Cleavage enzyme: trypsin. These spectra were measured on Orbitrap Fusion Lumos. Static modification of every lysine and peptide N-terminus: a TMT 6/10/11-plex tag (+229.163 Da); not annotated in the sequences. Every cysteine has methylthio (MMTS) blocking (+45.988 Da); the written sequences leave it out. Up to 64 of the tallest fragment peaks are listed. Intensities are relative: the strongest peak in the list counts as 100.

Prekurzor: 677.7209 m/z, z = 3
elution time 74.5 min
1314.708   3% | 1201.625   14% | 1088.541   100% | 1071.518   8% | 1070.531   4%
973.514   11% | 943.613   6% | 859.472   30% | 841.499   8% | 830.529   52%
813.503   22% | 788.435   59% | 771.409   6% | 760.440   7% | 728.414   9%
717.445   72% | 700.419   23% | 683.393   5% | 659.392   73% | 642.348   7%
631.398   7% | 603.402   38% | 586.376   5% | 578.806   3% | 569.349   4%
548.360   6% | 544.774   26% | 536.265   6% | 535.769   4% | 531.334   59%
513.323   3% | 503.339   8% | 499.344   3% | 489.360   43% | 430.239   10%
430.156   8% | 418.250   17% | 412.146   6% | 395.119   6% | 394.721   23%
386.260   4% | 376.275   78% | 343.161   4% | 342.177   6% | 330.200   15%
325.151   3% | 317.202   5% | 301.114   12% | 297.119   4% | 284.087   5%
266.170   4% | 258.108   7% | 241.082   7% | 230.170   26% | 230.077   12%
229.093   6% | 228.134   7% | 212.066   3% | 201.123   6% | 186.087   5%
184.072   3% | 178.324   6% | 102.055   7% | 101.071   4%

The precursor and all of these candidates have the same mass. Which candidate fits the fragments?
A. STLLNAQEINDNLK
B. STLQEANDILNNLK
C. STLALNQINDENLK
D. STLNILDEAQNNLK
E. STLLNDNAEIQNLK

B.

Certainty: almost certain, 99%
Fragment annotation:
* 101.071 = Q immonium
* 102.055 = E immonium
* 186.087 = internal AN
* 228.134 = internal LN
* 229.093 = internal NN
* 230.077 = internal ND
* 230.170 = intact tag
* 258.108 = internal QE
* 301.114 = internal AND
* 317.202 = b1
* 342.177 = internal LNN
* 343.161 = internal NDI
* 376.275 = y1
* 418.250 = b2
* 430.156 = internal EAND
* 489.360 = y2
* 503.339 = a3
* 513.323 = b3-H2O
* 531.334 = b3
* 586.376 = y3-NH3
* 603.402 = y3
* 631.398 = a4
* 659.392 = b4
* 700.419 = y4-NH3
* 717.445 = y4
* 760.440 = a5
* 771.409 = b5-NH3
* 788.435 = b5
* 813.503 = y5-NH3
* 830.529 = y5
* 859.472 = b6
* 943.613 = y6
* 973.514 = b7
* 1070.531 = b8-H2O
* 1071.518 = b8-NH3
* 1088.541 = b8
* 1201.625 = b9
* 1314.708 = b10